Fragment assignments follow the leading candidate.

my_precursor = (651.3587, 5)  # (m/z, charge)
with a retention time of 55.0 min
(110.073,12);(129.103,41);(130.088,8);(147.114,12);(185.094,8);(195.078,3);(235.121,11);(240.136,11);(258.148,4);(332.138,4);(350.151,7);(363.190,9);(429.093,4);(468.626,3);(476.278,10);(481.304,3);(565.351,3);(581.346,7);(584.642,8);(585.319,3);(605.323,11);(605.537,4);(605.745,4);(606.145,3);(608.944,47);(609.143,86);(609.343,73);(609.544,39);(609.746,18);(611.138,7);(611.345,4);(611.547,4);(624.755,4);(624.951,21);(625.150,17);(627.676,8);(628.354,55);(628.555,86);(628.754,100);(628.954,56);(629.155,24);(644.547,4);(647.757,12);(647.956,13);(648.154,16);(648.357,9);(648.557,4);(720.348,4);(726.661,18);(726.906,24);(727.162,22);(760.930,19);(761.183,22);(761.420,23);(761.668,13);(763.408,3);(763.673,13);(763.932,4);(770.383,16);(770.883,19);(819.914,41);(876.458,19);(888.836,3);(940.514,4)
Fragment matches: y1 +K 147.11; y3 +SE 363.19; y4 +L 476.28; y5 +E 605.32; y6 +D 720.35; y12(2+) 770.38; y13(2+) +V 819.91; y14(2+) +I 876.46; y14(3+) 584.64; y15(2+) +K 940.51; y26(5+) 608.94; y27(5+) +P 628.35; b3 +DPH 350.15; y1-18 129.10; y1-17 130.09; y2-18 258.15; b2-18 195.08; b3-18 332.14; a2 185.09; p-18(5+) 647.76; p-17(5+) 647.96; imm. H 110.07; y26(5+) isotope 609.14; y26(5+) 2nd isotope 609.34; y26(5+) 3rd isotope 609.54; y27(5+) isotope 628.56; y27(5+) 2nd isotope 628.75; y27(5+) 3rd isotope 628.95; p-17(5+) isotope 648.15; p-17(5+) 2nd isotope 648.36; p-17(5+) 3rd isotope 648.56; y12(2+) isotope 770.88
Top candidate: DPHGLRVVVVTAEKIVHRYYSLDELSEK
Reliability: 90%
Precursor mass error: +8.2 ppm
Bonds covered: 12 of 27
From protein: Serine/threonine-protein phosphatase CPPED1 (CPPED1, Q9BRF8)

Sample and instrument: The sample is from Homo sapiens. The digesting enzyme was trypsin. Fragmentation technique: HCD.